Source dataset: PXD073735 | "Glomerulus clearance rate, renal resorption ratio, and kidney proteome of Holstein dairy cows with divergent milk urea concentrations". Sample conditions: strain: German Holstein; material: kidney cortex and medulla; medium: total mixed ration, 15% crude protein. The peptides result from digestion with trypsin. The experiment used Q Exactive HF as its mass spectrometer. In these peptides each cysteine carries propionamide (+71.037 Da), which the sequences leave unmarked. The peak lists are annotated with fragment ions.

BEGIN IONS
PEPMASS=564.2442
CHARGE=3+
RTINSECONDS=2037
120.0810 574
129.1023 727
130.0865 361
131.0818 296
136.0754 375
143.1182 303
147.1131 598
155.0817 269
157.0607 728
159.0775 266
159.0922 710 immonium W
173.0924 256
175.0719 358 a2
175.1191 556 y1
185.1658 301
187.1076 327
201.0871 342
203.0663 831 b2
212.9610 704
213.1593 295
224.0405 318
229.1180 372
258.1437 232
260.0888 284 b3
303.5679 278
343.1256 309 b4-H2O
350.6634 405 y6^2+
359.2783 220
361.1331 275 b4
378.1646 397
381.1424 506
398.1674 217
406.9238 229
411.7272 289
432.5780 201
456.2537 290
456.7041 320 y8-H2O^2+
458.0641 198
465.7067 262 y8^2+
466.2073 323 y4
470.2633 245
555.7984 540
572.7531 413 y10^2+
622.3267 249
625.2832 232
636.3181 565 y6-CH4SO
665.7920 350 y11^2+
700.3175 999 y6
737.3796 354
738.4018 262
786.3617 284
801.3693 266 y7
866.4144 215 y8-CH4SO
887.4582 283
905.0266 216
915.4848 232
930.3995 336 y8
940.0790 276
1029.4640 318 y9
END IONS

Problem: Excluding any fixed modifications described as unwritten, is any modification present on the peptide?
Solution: Yes, the peptide bears oxidation on M14.

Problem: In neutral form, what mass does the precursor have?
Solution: Taking the proton mass 1.00728 off the m/z and then multiplying by 3 gives 1689.711 Da.

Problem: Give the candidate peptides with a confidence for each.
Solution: SDGTWDVETPHGSM[Oxidation]R
Confidence: 99%

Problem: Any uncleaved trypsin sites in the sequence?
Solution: Zero missed sites.

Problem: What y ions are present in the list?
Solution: y1, y4, y6, y7, y8, y9, y10 and y11.

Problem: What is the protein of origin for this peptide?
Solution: Dimethylglycine dehydrogenase (DMGDH, F1MDJ6), residues 226 to 240.